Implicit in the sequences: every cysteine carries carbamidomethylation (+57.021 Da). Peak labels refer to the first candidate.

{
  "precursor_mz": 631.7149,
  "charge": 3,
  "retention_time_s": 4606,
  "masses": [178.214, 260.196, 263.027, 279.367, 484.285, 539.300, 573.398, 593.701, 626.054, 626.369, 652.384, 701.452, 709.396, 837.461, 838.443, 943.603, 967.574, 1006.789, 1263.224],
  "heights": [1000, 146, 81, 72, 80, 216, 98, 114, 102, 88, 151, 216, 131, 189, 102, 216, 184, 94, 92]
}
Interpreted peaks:
y2 260.196
y5 573.398
y6 701.452
y7 943.603
b5 539.300
b6 652.384
b7 709.396
b8 837.461
ID: RLPDGIGQLK(+114.04)QLSILK
Conf.: 99%
PTMs: a diglycine remnant of ubiquitin on K10 | Elemental formula: C84H149N25O24 | Mass error: +1.1 ppm | Cleavages seen: 8 of 15 | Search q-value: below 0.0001 | From protein: Protein scribble homolog (SCRIB, Q14160) | Location: 257-272 | Species: Homo sapiens | Neutral mass: 1892.123 Da | Order not fixed by the main ion series: R1-G5, L12-I14, L15-K16

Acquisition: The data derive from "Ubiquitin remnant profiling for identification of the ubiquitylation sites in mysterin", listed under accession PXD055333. The specimen is from Homo sapiens. Sample details: strain: HEK293T; material: cells; genotype: mysterin RING finger and ATPase mutant (H4014N/K2426A/K2775A) overexpression; extract: K-ε-GG ubiquitin remnant peptide enrichment. Digestion protease: trypsin. Fragmentation: HCD; instrument: Orbitrap Fusion Lumos.